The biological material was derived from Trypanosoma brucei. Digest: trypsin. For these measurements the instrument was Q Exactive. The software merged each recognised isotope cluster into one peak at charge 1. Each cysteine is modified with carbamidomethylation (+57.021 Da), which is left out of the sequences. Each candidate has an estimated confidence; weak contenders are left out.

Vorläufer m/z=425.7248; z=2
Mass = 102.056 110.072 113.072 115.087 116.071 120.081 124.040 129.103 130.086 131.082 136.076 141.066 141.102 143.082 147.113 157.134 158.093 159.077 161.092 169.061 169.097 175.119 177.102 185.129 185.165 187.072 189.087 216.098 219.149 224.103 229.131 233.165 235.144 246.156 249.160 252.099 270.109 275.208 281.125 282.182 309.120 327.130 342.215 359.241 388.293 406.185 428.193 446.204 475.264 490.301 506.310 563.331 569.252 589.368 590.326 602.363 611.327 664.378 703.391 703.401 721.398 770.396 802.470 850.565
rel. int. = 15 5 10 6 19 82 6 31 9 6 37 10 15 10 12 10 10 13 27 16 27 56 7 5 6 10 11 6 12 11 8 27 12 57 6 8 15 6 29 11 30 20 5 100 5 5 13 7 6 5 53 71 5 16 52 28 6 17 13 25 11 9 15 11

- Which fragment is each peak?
  m/z 175.12: y1
m/z 246.16: y2
m/z 359.24: y3
m/z 506.31: y4
m/z 563.33: y5
m/z 664.38: y6
m/z 721.40: y7
m/z 187.07: b2
m/z 158.09: y1-NH3
m/z 229.13: y2-NH3
m/z 342.22: y3-NH3
m/z 703.39: y7-H2O
m/z 169.06: b2-H2O
m/z 270.11: b3-H2O
m/z 327.13: b4-H2O
m/z 102.06: a1
m/z 159.08: a2
m/z 157.13: internal LA-CO
m/z 185.13: internal LA
m/z 216.10: internal GTG
m/z 120.08: immonium F

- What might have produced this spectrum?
  1. EGTGFLAR - firm

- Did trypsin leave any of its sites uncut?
  No, none.

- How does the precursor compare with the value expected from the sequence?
  Theoretical m/z = 425.7245, thus error = +0.7 ppm.

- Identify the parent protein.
  Amino acid transporter, putative (Tb04.3M17.60, Q584L8), residues 24 to 31 (other genes whose proteins hold it: 1).

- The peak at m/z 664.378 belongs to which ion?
  m/z 664.378 = y6; the last 6 residues (TGFLAR), charge 1+.